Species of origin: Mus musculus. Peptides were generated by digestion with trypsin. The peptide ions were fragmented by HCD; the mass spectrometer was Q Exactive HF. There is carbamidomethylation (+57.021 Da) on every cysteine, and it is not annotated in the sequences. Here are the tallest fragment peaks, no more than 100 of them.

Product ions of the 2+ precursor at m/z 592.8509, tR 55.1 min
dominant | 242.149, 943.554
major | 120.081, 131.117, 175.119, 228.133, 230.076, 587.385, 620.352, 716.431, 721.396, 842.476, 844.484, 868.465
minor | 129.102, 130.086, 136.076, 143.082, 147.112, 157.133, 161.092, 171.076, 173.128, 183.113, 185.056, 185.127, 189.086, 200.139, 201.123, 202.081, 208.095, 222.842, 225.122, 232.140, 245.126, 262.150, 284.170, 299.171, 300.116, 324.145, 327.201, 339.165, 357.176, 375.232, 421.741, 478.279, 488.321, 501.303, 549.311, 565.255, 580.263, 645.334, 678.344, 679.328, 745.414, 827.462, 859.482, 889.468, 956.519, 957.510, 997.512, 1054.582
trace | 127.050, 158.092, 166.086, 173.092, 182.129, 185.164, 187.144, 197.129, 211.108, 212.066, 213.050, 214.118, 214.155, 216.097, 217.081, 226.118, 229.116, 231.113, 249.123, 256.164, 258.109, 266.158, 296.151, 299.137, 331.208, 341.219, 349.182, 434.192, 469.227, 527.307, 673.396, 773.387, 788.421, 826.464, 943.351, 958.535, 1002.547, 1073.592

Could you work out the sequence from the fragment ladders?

A precursor at m/z 592.8509 with charge 2+ means a neutral mass of 1183.687 Da.

Reading the y ions from the C-terminus, with water plus a proton (19.018) as the start:
y1 175.119: +156.101 = R
y2 262.150: +87.031 = S
y3 375.232: +113.082 = L/I
y4 488.321: +113.089 = L/I
y5 587.385: +99.064 = V
y6 716.431: +129.046 = E
y7 844.484: +128.053 = Q
y8 943.554: +99.070 = V
What is left from the last y ion to MH+: 241.14 = possibly L/I + Q

b series, read from the N-terminus, starting from a proton (1.007):
b2 242.149: +241.142 = possibly L/I + Q
b3 341.219: +99.070 = V

These singly charged ions give only part of the sequence: {241.142}VQEVLLSR. L = Leu or Ile.

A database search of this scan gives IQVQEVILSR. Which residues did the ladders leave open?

241.142: IQ, 241.143 by calculation
Total: 1183.692 Da calculated, 1183.687 Da from the precursor.

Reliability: near certain
Peak assignments: 175.12 is y(1); 262.15 is y(2); 375.23 is y(3); 488.32 is y(4); 587.39 is y(5); 716.43 is y(6); 844.48 is y(7); 943.55 is y(8); 242.15 is b(2); 341.22 is b(3); 158.09 is y(1)-NH3; 245.13 is y(2)-NH3; 827.46 is y(7)-NH3; 1054.58 is y(9)-NH3; 527.31 is y(9)-H2O²⁺; 225.12 is b(2)-NH3; 214.16 is a(2); 339.17 is internal VQE-H2O; 357.18 is internal VQE